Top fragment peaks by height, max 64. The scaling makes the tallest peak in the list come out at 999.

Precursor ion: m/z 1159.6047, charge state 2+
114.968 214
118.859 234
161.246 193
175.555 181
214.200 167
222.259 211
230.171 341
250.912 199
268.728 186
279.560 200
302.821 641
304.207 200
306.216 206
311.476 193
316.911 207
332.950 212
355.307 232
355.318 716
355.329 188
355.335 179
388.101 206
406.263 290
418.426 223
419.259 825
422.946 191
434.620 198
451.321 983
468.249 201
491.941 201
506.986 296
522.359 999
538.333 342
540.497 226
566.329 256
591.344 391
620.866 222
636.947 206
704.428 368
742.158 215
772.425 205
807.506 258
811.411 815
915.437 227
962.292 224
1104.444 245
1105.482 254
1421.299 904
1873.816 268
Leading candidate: (+304.21)-NFMNSPMAQADWVAK(+304.21)
Estimated probability: 90%
Other possibilities: none
Modifications: a TMTpro tag on the N-terminus and a TMTpro tag on K15
Elemental formula: C91[13C]14H162N22[15N]4O28S2
Error: +4.5 ppm
From protein: Myosin-11 (Myh11, O08638)
Position in protein: 19-33
Protein's organism: Mus musculus
Neutral mass: 2317.195 Da
Residues whose order the peaks leave open: M3-N4, S5-D11, W12-V13
Fragment matches:
419.259,b1
451.321,y1
522.359,y2
538.333,a2
566.329,b2
807.506,y4
811.411,b4

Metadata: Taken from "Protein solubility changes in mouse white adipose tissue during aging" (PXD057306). The origin of the sample is Mus musculus. The sample: run type: fraction series; material: white adipose tissue; fraction: basic pH reverse phase fraction 40. The protease here was trypsin. Acquired on Q Exactive HF with HCD.